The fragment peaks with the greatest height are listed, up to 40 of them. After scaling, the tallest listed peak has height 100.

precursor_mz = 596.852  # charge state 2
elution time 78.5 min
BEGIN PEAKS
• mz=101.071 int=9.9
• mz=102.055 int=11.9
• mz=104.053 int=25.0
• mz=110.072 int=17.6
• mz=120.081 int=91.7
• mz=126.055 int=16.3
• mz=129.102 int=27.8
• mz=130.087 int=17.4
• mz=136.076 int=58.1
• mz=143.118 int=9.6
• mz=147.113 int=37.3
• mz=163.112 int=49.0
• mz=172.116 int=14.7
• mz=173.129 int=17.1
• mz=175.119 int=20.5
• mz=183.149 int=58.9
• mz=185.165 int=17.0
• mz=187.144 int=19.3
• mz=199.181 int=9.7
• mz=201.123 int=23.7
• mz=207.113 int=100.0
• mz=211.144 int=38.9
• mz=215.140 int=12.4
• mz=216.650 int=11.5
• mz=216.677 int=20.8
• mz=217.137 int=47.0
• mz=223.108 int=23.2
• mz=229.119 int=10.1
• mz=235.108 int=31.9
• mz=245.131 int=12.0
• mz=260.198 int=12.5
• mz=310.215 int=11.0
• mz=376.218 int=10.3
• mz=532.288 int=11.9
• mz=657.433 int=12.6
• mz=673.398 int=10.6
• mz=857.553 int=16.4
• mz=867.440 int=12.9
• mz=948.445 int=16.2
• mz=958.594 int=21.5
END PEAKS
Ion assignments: 147.113 -> y1 +K, 260.198 -> y2 +L, 657.433 -> y6, 857.553 -> y8 +SL, 958.594 -> y9 +T, 235.108 -> b2 +SF, 129.102 -> y1-H2O, 130.087 -> y1-NH3, 207.113 -> a2, 120.081 -> imm F
Best match: SFTSLNGLLLK (0.99)
PTMs: none | Molecular formula: C55H93N13O16 | Intensity explained: 37% | Bond coverage: 5 of 10 | Source protein: BPI fold-containing family A member 2 (Bpifa2, P07743) | Protein's organism: Mus musculus

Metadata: Organisms in this study: Homo sapiens and Mus musculus. Digestion of the proteins employed trypsin. Ions fragmented via HCD.